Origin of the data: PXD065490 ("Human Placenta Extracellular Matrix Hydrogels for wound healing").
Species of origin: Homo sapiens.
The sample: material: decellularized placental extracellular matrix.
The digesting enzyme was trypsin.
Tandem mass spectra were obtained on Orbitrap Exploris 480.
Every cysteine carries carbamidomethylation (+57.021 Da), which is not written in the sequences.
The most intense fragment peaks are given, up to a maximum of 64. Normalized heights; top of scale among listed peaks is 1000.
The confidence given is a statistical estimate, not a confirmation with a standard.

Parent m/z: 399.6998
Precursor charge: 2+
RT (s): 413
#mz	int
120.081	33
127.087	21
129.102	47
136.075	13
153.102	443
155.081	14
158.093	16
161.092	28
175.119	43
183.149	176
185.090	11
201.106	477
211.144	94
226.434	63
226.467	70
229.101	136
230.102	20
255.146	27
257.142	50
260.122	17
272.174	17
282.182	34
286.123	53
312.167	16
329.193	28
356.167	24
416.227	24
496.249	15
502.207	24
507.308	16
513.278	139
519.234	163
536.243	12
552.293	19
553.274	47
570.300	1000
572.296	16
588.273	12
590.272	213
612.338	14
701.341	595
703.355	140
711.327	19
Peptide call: MPGGPSPR
Match probability: 75%
Could also be: PMGGPSPR (15%)
The peaks leave doubt about the order of one residue pair.
Neutral mass: 797.385 Da
Peaks accounted for, taking the likeliest candidate:
internal PG-CO	127.09
internal PG	155.08
y1-NH3	158.09
y1	175.12
a2	201.11
b2	229.10
y2-NH3	255.15
y5²⁺	257.14
y2	272.17
b3	286.12
y5-NH3	496.25
y5	513.28
y6-H2O	552.29
y6-NH3	553.27
y6	570.30